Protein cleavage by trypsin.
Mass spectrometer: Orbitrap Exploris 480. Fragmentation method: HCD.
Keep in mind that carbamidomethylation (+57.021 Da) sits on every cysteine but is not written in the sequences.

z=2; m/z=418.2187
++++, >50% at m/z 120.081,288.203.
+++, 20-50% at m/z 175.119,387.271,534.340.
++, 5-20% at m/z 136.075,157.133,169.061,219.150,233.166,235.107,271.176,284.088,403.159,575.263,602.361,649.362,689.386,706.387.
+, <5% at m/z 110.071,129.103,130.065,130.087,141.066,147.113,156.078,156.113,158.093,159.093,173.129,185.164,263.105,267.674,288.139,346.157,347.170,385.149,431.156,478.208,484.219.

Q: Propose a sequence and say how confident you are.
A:
1. EGDFVLR	confident

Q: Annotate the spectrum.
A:
120.08: F immonium
158.09: y(1)-NH3
169.06: b(2)-H2O
175.12: y(1)
267.67: y(4)++
271.18: y(2)-NH3
284.09: b(3)-H2O
288.20: y(2)
387.27: y(3)
431.16: b(4)-H2O
534.34: y(4)
649.36: y(5)
706.39: y(6)

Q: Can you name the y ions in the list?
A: y1, y2, y3, y4, y5 and y6.

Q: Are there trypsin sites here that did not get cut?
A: No missed cleavages.